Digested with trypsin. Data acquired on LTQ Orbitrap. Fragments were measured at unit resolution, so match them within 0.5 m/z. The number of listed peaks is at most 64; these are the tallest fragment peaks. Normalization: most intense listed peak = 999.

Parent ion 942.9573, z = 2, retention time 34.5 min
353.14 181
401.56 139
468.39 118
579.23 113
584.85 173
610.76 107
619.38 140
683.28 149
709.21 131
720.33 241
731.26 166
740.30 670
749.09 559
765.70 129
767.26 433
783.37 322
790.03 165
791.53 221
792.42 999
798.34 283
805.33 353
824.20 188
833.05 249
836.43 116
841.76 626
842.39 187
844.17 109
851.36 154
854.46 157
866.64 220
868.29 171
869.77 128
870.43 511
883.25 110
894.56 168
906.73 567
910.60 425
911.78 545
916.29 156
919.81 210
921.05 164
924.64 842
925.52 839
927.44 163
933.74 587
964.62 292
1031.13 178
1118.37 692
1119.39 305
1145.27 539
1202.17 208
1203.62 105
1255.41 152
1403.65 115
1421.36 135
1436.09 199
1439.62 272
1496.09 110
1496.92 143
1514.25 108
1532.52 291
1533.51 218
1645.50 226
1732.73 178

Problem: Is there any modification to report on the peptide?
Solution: Reportable modification: yes; a heavy SILAC label on K18.

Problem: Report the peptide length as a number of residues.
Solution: 18 residues long.

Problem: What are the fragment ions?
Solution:
mz,ion
353.14,y3
683.28,y6
740.30,y7
868.29,y8
1118.37,y10
1255.41,y11
1439.62,y13
720.33,y13++
792.42,y15++
841.76,y16++
767.26,b8
1145.27,b11
709.21,b14++
1532.52,b15
1645.50,b16
1732.73,b17
579.23,y5-NH3
851.36,y8-NH3
783.37,y15-H2O++
749.09,y14++ or b8-H2O
933.74,p-H2O++
1119.39,y10 isotope
1533.51,b15 isotope

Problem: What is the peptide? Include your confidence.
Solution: TTVSGPSHSYQGSQDLSK[Label:13C(6)] 99%

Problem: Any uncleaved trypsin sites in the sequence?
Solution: Zero missed sites.

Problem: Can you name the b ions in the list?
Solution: b8, b11, b14, b15, b16 and b17.

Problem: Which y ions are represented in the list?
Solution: y3, y6, y7, y8, y10, y11, y13, y15 and y16.